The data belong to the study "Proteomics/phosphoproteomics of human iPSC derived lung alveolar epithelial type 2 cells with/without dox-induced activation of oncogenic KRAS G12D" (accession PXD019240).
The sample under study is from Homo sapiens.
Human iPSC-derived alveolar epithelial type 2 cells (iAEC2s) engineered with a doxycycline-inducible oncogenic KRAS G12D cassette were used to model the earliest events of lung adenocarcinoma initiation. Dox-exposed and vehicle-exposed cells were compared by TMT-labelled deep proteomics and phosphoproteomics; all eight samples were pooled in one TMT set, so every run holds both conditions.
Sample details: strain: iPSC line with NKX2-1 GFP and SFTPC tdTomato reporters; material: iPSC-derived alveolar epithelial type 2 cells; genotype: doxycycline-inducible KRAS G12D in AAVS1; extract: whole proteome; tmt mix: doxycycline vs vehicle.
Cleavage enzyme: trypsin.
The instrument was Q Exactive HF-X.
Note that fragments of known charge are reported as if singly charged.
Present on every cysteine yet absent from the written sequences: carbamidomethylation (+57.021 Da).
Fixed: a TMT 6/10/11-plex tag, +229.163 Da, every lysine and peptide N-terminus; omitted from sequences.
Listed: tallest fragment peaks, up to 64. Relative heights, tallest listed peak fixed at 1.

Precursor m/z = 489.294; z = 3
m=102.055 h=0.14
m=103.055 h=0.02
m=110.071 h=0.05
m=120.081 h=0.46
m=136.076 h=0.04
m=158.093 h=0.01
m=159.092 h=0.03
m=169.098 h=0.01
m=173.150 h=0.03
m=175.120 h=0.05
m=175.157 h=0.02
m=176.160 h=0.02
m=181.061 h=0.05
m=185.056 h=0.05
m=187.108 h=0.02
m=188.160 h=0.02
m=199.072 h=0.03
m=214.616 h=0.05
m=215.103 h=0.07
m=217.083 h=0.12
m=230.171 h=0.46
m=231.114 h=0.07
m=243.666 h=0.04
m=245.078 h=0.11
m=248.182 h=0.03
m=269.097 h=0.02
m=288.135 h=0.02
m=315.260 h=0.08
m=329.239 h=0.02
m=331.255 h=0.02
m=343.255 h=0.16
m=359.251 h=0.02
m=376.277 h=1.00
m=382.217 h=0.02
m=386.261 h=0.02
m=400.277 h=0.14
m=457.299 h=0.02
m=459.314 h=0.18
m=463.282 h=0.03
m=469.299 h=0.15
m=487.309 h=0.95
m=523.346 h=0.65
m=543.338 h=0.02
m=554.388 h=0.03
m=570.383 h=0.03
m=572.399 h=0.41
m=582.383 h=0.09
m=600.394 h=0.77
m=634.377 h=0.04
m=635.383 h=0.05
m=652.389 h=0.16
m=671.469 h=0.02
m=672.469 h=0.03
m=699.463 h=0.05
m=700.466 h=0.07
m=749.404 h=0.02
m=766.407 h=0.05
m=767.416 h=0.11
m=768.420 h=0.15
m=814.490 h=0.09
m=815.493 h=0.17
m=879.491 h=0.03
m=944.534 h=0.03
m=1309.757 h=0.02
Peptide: LGSLVDEFK (firm)
Mods: only the fixed ones
Monoisotopic mass: 1464.8594 Da
Bond coverage: 8 of 8
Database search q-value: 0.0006
From protein: X-ray repair cross-complementing protein 6 (XRCC6, P12956)
Protein positions: 518-526
Neutral mass: 1464.860 Da
Order taken from the database: none
Annotated peaks:
m=102.055 h=0.14 imm E
m=103.055 h=0.02 unassigned
m=110.071 h=0.05 unassigned
m=120.081 h=0.46 imm F
m=136.076 h=0.04 unassigned
m=158.093 h=0.01 unassigned
m=159.092 h=0.03 unassigned
m=169.098 h=0.01 unassigned
m=173.150 h=0.03 unassigned
m=175.120 h=0.05 unassigned
m=175.157 h=0.02 unassigned
m=176.160 h=0.02 unassigned
m=181.061 h=0.05 unassigned
m=185.056 h=0.05 unassigned
m=187.108 h=0.02 int. VD-CO
m=188.160 h=0.02 unassigned
m=199.072 h=0.03 unassigned
m=214.616 h=0.05 unassigned
m=215.103 h=0.07 int. VD
m=217.083 h=0.12 int. DE-CO
m=230.171 h=0.46 cleaved tag
m=231.114 h=0.07 unassigned
m=243.666 h=0.04 unassigned
m=245.078 h=0.11 int. DE
m=248.182 h=0.03 unassigned
m=269.097 h=0.02 unassigned
m=288.135 h=0.02 unassigned
m=315.260 h=0.08 a1
m=329.239 h=0.02 unassigned
m=331.255 h=0.02 unassigned
m=343.255 h=0.16 b1
m=359.251 h=0.02 y1-NH3
m=376.277 h=1.00 y1
m=382.217 h=0.02 unassigned
m=386.261 h=0.02 unassigned
m=400.277 h=0.14 b2
m=457.299 h=0.02 unassigned
m=459.314 h=0.18 a3
m=463.282 h=0.03 unassigned
m=469.299 h=0.15 b3-H2O
m=487.309 h=0.95 b3
m=523.346 h=0.65 y2
m=543.338 h=0.02 unassigned
m=554.388 h=0.03 unassigned
m=570.383 h=0.03 unassigned
m=572.399 h=0.41 a4
m=582.383 h=0.09 b4-H2O
m=600.394 h=0.77 b4
m=634.377 h=0.04 y3-H2O
m=635.383 h=0.05 unassigned
m=652.389 h=0.16 y3
m=671.469 h=0.02 a5
m=672.469 h=0.03 unassigned
m=699.463 h=0.05 b5
m=700.466 h=0.07 unassigned
m=749.404 h=0.02 y4-H2O
m=766.407 h=0.05 unassigned
m=767.416 h=0.11 y4
m=768.420 h=0.15 unassigned
m=814.490 h=0.09 b6
m=815.493 h=0.17 unassigned
m=879.491 h=0.03 unassigned
m=944.534 h=0.03 unassigned
m=1309.757 h=0.02 unassigned